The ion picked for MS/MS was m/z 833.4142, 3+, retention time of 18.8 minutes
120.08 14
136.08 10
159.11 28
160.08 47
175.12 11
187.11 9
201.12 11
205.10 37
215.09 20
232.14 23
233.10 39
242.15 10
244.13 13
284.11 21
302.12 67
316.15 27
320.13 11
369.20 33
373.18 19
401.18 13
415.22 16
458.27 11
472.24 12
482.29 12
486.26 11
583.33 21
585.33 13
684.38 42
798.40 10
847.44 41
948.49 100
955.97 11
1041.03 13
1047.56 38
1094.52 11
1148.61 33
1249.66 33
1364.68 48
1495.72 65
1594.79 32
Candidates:
1) MTSVGLSDIVMDTTVTYTTIHGR: 99%
Molecular formula: C106H176N28O37S2; Precursor mass error: +0.6 ppm; Bond coverage: 16 of 22; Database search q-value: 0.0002
Peak identities: 136.08 immonium Y; 159.11 internal SV-CO; 175.12 y1; 187.11 internal SV; 201.12 internal LS; 205.10 a2; 215.09 b2-H2O; 232.14 y2; 233.10 b2; 244.13 internal SVG; 302.12 b3-H2O; 316.15 internal LSD; 320.13 b3; 369.20 y3; 401.18 b4-H2O; 415.22 y7-H2O^2; 482.29 y4; 583.33 y5; 684.38 y6; 847.44 y7; 948.49 y8; 1047.56 y9; 1148.61 y10; 1249.66 y11; 1364.68 y12; 1495.72 y13; 1594.79 y14

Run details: Single run from the rat cardiomyoblast cell line H9c2, labelled GA. Experimental condition: strain: H9c2. The peptides result from digestion with trypsin. Fragmentation | HCD.